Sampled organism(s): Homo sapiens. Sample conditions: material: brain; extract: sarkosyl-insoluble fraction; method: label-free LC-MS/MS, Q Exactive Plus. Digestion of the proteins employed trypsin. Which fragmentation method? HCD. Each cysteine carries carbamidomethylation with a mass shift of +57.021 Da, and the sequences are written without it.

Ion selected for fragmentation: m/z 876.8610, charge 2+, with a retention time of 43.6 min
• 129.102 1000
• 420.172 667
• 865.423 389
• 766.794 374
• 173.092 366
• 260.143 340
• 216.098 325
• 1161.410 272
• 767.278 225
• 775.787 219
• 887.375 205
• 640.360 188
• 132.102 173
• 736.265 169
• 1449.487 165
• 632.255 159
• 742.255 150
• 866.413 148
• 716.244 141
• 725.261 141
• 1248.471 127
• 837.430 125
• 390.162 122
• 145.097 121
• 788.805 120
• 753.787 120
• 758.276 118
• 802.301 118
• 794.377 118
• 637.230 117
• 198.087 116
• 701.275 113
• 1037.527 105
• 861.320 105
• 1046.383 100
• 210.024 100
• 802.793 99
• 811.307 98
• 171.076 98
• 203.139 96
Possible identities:
  MKCPDGGDNADSSNTAL, probability 0.99
PTMs: only the fixed ones; Elemental formula: C67H109N21O30S2; Bond coverage: 10 of 16; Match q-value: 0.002; Source protein: UDP-N-acetylglucosamine--peptide N-acetylglucosaminyltransferase 110 kDa subunit (OGT, O15294); Species: Homo sapiens; Measured neutral mass: 1751.707 Da; Termini: one end was not made by the enzyme; Stretches of unproven order: M1-K2, P4-D5, G6-D8, N9-A10, S13-N14
Annotated peaks: 132.10 [y1], 145.10 [int(TA-CO)], 173.09 [int(TA)], 198.09 [int(NT-H2O)], 203.14 [y2], 216.10 [int(NT)], 260.14 [b2], 390.16 [int(SSNT)], 420.17 [b3], 632.26 [b5], 725.26 [b14²⁺], 766.79 [b15-H2O²⁺], 767.28 [b15-NH3²⁺], 775.79 [b15²⁺], 802.30 [b16-H2O²⁺], 802.79 [b16-NH3²⁺], 811.31 [b16²⁺], 861.32 [b8], 1046.38 [b10], 1161.41 [b11], 1248.47 [b12]